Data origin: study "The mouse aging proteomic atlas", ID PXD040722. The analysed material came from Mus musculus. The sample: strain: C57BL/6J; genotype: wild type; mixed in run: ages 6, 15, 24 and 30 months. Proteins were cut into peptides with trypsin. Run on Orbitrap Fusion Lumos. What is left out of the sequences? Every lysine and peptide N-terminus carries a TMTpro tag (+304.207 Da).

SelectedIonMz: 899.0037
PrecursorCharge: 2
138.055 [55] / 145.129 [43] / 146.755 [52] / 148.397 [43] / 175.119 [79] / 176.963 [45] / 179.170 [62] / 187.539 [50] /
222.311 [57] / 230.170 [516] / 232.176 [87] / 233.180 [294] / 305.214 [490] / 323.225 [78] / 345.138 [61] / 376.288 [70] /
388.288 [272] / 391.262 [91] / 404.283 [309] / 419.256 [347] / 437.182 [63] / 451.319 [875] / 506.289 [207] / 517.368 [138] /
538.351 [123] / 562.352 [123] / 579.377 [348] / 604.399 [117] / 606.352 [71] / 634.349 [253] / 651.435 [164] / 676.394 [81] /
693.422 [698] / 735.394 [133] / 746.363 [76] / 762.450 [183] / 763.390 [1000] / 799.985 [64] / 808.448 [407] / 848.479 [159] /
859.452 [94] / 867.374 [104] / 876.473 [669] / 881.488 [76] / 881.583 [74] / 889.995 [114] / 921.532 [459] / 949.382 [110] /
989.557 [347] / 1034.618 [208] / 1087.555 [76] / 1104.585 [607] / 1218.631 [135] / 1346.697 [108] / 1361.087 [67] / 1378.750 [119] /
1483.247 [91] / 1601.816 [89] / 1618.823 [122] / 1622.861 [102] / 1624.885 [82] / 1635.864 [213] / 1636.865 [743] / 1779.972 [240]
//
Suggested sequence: NSQEILDNQK
Estimated probability: 99%
Other possibilities: none
Formula: C64[13C]14H131N17[15N]4O26 | Calculated mass: 1795.9925 Da | Cleavages seen: 9 of 9 | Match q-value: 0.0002 | Taxon: Mus musculus | Observed mass: 1795.993 Da | Residues the ladder does not order: none
Annotated peaks:
305.214  tag ion
345.138  SQE internal
391.262  a1
419.256  b1
451.319  y1
506.289  b2
562.352  y2-17
579.377  y2
606.352  a3
634.349  b3
676.394  y3-17
693.422  y3
735.394  a4
746.363  b4-17
763.390  b4
808.448  y4
848.479  a5
859.452  b5-17
876.473  b5
889.995  parent-18^2
921.532  y5
989.557  b6
1034.618  y6
1087.555  b7-17
1104.585  b7
1218.631  b8
1346.697  b9
1378.750  y9